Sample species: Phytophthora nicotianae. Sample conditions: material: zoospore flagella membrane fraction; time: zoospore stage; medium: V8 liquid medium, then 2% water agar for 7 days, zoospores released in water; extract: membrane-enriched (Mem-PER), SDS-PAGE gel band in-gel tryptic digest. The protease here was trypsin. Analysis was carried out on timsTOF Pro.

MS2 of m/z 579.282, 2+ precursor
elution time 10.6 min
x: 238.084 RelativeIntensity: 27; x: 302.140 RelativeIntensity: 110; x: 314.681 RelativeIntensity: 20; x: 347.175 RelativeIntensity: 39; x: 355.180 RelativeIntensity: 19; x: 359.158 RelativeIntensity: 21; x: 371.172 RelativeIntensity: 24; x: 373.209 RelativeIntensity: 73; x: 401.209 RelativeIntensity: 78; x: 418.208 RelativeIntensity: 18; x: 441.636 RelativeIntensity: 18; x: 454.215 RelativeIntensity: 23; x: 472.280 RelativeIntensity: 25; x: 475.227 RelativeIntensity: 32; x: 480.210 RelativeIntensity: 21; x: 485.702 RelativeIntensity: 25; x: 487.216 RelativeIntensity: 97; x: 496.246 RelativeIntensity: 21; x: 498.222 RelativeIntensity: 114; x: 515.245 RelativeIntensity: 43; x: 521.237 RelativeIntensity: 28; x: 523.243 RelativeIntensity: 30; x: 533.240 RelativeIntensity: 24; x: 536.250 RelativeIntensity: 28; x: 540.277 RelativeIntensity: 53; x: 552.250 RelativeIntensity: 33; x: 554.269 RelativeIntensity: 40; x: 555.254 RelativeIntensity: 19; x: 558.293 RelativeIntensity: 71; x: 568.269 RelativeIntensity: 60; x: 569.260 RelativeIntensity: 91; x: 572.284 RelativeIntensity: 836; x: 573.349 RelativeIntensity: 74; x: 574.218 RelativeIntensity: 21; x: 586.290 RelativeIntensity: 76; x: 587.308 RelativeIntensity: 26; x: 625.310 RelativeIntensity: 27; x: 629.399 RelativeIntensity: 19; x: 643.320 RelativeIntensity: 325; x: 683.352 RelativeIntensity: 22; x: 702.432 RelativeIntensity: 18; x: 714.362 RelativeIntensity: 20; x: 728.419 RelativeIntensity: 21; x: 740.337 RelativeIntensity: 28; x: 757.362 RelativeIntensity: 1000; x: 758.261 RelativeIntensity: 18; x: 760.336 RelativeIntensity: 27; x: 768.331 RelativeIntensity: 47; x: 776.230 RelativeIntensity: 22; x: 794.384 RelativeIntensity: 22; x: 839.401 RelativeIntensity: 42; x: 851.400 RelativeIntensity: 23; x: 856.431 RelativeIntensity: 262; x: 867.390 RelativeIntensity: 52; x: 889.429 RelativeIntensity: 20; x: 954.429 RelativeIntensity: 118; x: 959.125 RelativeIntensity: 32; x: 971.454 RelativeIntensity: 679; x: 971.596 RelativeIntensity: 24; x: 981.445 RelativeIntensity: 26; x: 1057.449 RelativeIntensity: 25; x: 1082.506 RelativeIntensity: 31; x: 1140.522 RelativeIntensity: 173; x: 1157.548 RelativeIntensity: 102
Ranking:
1) SVDVNAPGAGDR [99%]
Modifications: none
Formula: C46H76N16O19
Monoisotopic mass: 1156.5473 Da
Matched intensity: 76%
Protein's organism: Phytophthora nicotianae
Observed mass: 1156.549 Da
Matched peaks:
- y8, 757.362
- y6, 572.284
- y10, 971.454
- y7, 643.320
- y9, 856.431
- y10-NH3, 954.429
- b5-NH3, 498.222
- b3, 302.140
- b6-NH3, 569.260
- b4, 401.209
- b6, 586.290
- a4, 373.209
- a6, 558.293
- b6-H2O, 568.269
- b5, 515.245
- y9-NH3, 839.401
- y6-H2O, 554.269
- y3, 347.175
- y5, 475.227
- y8-NH3, 740.337
- y7-H2O, 625.310
- b10-NH3, 851.400
- b7, 683.352
- b9-NH3, 794.384
- y6-NH3, 555.254
- y4, 418.208